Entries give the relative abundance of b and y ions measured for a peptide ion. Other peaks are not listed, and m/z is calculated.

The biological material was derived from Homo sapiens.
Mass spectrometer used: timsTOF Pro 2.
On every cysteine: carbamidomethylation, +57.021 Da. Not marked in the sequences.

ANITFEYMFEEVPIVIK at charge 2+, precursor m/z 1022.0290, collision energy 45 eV
(186.087 383) = b2;
(260.197 126) = y2;
(299.171 320) = b3;
(359.265 412) = y3;
(400.219 340) = b4;
(472.349 199) = y4;
(547.287 213) = b5;
(569.402 999) = y5;
(668.471 456) = y6;
(676.330 145) = b6;
(797.513 160) = y7;
(839.393 170) = b7;
(926.556 247) = y8;
(970.434 150) = b8;
(1073.624 301) = y9;
(1117.502 223) = b9;
(1204.665 242) = y10;
(1367.728 170) = y11;
(1375.588 121) = b11;
(1474.656 107) = b12;
(1496.771 155) = y12;
(1571.709 102) = b13;
(1643.839 184) = y13

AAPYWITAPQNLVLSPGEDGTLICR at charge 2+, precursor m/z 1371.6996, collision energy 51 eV
(874.446 758) = b8;
(1204.563 758) = y11;
(1317.647 548) = y12;
(1416.715 532) = y13;
(1425.753 999) = b13;
(1625.869 822) = b15

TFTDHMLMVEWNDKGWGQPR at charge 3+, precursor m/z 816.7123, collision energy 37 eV
(249.123 593) = b2;
(272.172 465) = y2;
(350.171 302) = b3;
(400.230 267) = y3;
(414.727 523) = y7(2+);
(457.252 465) = y4;
(472.241 801) = y8(2+);
(489.215 116) = b8(2+);
(529.262 593) = y9(2+);
(538.749 651) = b9(2+);
(602.257 616) = b5;
(603.270 128) = b10(2+);
(622.302 685) = y10(2+);
(643.331 953) = y5;
(686.823 441) = y11(2+);
(700.353 999) = y6;
(733.297 128) = b6;
(736.357 569) = y12(2+);
(801.878 349) = y13(2+);
(828.448 430) = y7;
(846.381 523) = b7;
(858.420 534) = y14(2+);
(923.940 337) = y15(2+);
(943.474 976) = y8;
(977.422 244) = b8;
(992.469 395) = y16(2+);
(996.443 651) = b16(2+);
(1049.983 128) = y17(2+);
(1057.517 453) = y9;
(1076.490 685) = b9;
(1100.507 279) = y18(2+);
(1174.041 662) = y19(2+);
(1205.533 511) = b10;
(1243.597 279) = y10;
(1372.639 232) = y11;
(1471.708 488) = y12;
(1620.682 128) = b13

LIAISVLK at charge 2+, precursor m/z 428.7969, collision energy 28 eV
(260.197 510) = y2;
(359.265 282) = y3;
(411.297 228) = b4;
(446.297 358) = y4;
(498.329 988) = b5;
(559.381 999) = y5;
(630.419 576) = y6

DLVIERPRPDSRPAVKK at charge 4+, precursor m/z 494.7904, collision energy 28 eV
(229.118 298) = b2;
(275.208 81) = y2;
(374.276 89) = y3;
(393.253 999) = y7(2+);
(412.237 81) = b7(2+);
(490.288 790) = b8(2+);
(538.814 540) = b9(2+);
(542.366 218) = y5;
(577.344 330) = y10(2+);
(596.328 717) = b10(2+);
(717.894 443) = b12(2+);
(851.473 97) = b15(2+);
(979.568 338) = b8;
(997.579 226) = y9

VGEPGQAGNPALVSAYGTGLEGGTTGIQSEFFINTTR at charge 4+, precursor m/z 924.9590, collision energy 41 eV
(377.214 666) = y3;
(440.214 600) = b5;
(491.257 799) = y4;
(568.273 683) = b6;
(604.341 500) = y5;
(639.310 816) = b7;
(751.410 183) = y6;
(810.374 333) = b9;
(898.478 866) = y7;
(929.453 650) = y17(2+);
(978.464 500) = b11;
(1091.548 650) = b12;
(1093.540 999) = y21(2+);
(1114.553 533) = y9;
(1190.616 350) = b13;
(1242.611 233) = y10;
(1348.686 966) = b15;
(1355.695 600) = y11;
(1412.717 233) = y12

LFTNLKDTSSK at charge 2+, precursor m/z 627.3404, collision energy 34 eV
(321.177 391) = y3;
(422.225 446) = y4;
(476.250 149) = b4;
(537.251 999) = y5;
(589.334 378) = b5;
(665.346 135) = y6;
(778.430 756) = y7;
(892.473 580) = y8;
(933.504 729) = b8;
(993.521 203) = y9;
(1020.536 500) = b9;
(1140.589 135) = y10

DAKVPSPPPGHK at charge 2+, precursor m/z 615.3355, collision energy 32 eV
(414.235 411) = b4;
(535.299 529) = y5;
(632.352 490) = y6;
(816.436 999) = y8;
(915.505 235) = y9;
(946.499 235) = b10

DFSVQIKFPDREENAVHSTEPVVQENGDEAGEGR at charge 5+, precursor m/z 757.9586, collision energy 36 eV
(232.140 676) = y2;
(263.103 108) = b2;
(418.204 343) = y4;
(489.242 411) = y5;
(517.213 255) = y10(2+);
(589.298 294) = b10(2+);
(618.284 343) = y6;
(690.346 999) = b6;
(733.311 196) = y7;
(790.333 264) = y8;
(904.375 98) = y9;
(965.509 108) = b8;
(1006.995 548) = b17(2+);
(1033.418 206) = y10;
(1050.511 255) = b18(2+);
(1165.556 245) = b20(2+);
(1263.617 98) = b22(2+);
(1313.151 735) = b23(2+);
(1462.733 411) = b12

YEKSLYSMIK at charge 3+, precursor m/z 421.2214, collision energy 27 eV
(260.197 456) = y2;
(391.237 500) = y3;
(478.269 999) = y4;
(641.333 319) = y5;
(754.417 879) = y6

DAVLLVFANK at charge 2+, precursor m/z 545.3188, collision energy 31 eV
(261.156 698) = y2;
(286.140 408) = b3;
(332.193 387) = y3;
(399.224 526) = b4;
(479.261 247) = y4;
(512.308 494) = b5;
(578.330 601) = y5;
(691.414 999) = y6;
(804.498 269) = y7;
(903.566 269) = y8

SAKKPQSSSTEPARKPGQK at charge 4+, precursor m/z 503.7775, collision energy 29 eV
(415.266 328) = b4;
(429.246 609) = y4;
(441.269 359) = y8(2+);
(599.831 937) = y11(2+);
(643.347 343) = y12(2+);
(686.863 312) = y13(2+);
(863.466 999) = y16(2+);
(881.532 156) = y8;
(1372.718 453) = y13

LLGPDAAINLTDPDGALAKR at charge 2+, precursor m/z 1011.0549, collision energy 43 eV
(487.335 999) = y4;
(496.277 699) = b5;
(567.314 916) = b6;
(615.394 699) = y6;
(638.351 749) = b7;
(827.473 350) = y8;
(1043.548 749) = y10;
(1156.632 400) = y11;
(1194.636 350) = b12;
(1270.675 416) = y12;
(1383.759 166) = y13;
(1406.716 833) = b14;
(1525.833 366) = y15

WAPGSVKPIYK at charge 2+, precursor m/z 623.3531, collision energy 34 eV
(258.124 852) = b2;
(310.176 536) = y2;
(520.313 999) = y4;
(648.408 568) = y5;
(747.476 410) = y6;
(834.508 273) = y7;
(891.530 494) = y8;
(988.583 452) = y9;
(1059.620 231) = y10